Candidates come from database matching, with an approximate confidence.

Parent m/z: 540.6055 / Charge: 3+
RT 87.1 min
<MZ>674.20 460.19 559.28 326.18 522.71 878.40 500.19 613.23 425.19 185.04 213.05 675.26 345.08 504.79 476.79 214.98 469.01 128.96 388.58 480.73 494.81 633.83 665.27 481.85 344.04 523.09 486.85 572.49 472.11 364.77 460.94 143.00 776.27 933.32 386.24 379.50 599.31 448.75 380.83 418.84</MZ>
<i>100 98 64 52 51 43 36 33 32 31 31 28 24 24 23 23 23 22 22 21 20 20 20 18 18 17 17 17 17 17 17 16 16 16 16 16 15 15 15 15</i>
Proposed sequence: GAKNELEGFDVDVAR
Estimated confidence: almost certain
Calculated mass: 1618.7951 Da; Error: -0.3 ppm; Explained intensity: 45%; Bond coverage: 8 of 14; Taxon: Cupriavidus necator; Measured neutral mass: 1618.795 Da
Ion assignments:
ion	m/z
y3	345.08
y4	460.19
y5	559.28
y6	674.20
y8	878.40
b2	128.96
b5	500.19
b6	613.23
b10-H2O(2+) or b10-NH3(2+)	522.71
y6 isotope	675.26

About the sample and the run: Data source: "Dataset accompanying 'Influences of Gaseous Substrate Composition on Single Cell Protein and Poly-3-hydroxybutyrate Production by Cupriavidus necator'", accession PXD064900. The analysed material came from Cupriavidus necator H16. The sample: strain: H16 (ATCC 17699); material: cell pellet; medium: defined minimal medium DSM 55 modified. Proteins were subjected to digestion with trypsin. MS used: Orbitrap Fusion Lumos. MS2 resolution: low (0.5 m/z tolerance).